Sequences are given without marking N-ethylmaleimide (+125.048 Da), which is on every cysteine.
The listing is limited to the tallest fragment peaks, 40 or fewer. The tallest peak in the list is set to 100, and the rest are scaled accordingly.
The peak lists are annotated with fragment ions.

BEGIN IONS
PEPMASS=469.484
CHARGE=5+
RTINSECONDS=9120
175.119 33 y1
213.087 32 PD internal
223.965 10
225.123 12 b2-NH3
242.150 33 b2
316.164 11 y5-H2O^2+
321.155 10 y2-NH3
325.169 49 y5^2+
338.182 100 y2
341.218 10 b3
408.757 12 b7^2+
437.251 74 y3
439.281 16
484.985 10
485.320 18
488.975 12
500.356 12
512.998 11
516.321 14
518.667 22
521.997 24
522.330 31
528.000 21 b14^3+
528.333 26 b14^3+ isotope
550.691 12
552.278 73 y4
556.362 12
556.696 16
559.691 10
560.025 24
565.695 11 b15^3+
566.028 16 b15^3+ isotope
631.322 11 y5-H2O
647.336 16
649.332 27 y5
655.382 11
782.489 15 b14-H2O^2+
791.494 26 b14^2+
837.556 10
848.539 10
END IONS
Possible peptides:
1) LQVKPHLLIKPNVTLPDVYR: fairly confident
Mods: none; Monoisotopic mass: 2342.3838 Da; Explained intensity: 67%; Protein match: 5'-3' exoribonuclease 1 (pcm, Q9XZU2); Protein's organism: Drosophila melanogaster; Neutral mass: 2342.384 Da; Order taken from the database: L1-Q2, K4-L7, L8-T14

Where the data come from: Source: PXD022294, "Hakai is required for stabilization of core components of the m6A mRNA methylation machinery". The specimen is from Drosophila melanogaster. The sample: strain: S2R+; material: cells; genotype: control knockdown (lacZ dsRNA). Peptides were produced with trypsin as the protease. Acquired on Q Exactive Plus with HCD.